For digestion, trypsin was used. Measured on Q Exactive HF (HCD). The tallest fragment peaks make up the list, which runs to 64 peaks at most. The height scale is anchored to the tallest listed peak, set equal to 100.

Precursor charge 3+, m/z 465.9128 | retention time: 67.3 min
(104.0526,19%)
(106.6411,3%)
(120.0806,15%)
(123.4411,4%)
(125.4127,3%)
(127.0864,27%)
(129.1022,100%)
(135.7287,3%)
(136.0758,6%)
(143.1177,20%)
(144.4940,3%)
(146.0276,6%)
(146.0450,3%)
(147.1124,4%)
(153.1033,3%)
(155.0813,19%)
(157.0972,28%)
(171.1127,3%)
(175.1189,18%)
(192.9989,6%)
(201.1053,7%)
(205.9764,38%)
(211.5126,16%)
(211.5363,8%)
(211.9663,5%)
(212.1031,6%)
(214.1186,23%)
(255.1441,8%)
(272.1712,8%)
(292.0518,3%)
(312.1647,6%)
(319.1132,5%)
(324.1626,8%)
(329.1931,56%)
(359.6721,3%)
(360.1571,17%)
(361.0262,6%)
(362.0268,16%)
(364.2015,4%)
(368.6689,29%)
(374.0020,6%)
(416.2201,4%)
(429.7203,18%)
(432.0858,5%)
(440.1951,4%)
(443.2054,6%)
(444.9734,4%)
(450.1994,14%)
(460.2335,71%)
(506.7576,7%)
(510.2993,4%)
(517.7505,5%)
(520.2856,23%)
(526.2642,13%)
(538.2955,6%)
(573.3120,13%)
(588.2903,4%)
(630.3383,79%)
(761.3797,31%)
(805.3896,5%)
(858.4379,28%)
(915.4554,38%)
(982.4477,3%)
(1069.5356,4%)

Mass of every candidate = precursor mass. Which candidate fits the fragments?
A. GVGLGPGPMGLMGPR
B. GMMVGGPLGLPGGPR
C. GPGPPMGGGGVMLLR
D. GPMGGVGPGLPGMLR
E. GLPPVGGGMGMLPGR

GVGLGPGPMGLMGPR (A).

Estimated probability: 99%
Peak assignments: 175.1189 is y1 +R, 272.1712 is y2 +P, 329.1931 is y3 +G, 460.2335 is y4 +M, 573.3120 is y5 +L, 630.3383 is y6 +G, 761.3797 is y7 +M, 858.4379 is y8 +P, 429.7203 is y8++, 915.4554 is y9 +G, 506.7576 is y10++ +P, 1069.5356 is y11 +G, 157.0972 is b2 +GV, 214.1186 is b3 +G, 538.2955 is b7, 255.1441 is y2-NH3, 312.1647 is y3-NH3, 443.2054 is y4-NH3, 520.2856 is b7-H2O, 129.1022 is a2, 127.0864 is internal GP-CO, 143.1177 is internal GL-CO, 155.0813 is internal GP, 171.1127 is internal GL, 212.1031 is internal GPG, 440.1951 is internal PGPMG, 104.0526 is imm M